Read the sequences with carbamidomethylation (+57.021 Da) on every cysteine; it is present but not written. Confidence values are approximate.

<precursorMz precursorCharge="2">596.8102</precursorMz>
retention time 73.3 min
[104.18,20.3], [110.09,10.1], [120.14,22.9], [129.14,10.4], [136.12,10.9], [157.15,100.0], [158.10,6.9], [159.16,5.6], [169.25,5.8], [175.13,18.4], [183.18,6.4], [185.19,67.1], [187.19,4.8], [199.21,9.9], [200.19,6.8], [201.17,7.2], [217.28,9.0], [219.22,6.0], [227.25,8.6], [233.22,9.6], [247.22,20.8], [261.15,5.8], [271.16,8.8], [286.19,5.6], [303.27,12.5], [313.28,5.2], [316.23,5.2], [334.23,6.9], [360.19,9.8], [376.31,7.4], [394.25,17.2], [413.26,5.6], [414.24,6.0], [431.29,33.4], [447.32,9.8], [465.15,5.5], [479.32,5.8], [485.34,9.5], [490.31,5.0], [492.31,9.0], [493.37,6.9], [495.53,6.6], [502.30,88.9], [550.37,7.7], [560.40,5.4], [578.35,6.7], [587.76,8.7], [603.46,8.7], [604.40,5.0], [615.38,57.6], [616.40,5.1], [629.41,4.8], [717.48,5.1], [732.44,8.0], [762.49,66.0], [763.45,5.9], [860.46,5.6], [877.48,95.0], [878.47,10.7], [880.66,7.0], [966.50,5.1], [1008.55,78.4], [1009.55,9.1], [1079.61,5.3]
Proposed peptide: ALMDFLAQQR
Chance of being right: 99%
Runners-up: none
Elemental formula: C52H85N15O15S
Theoretical neutral mass: 1191.6070 Da
Error: -1.0 ppm
Matched intensity: 71%
Bonds covered: 7 of 9
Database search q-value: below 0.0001
Neutral mass: 1191.606 Da
Interpreted peaks: 104.18: Imm-M; 120.14: Imm-F; 157.15: a2; 175.13: y1; 185.19: b2; 286.19: y2-17; 303.27: y2; 316.23: b3; 431.29: y3 or b4; 485.34: y4-17; 502.30: y4; 550.37: a5; 560.40: b5-18; 578.35: b5; 587.76: prec-18(2+); 615.38: y5; 616.40: y5+i; 762.49: y6; 763.45: y6+i; 860.46: y7-17; 877.48: y7; 878.47: y7+i; 1008.55: y8; 1009.55: y8+i

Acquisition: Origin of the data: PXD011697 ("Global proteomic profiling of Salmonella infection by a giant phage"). The biological material was derived from Salmonella phage SPN3US. Recorded for this sample: material: cells; medium: M9CA medium with glucose. The protease here was trypsin. Spectra were acquired on Orbitrap Fusion Lumos. MS2 resolution: low (0.5 m/z tolerance).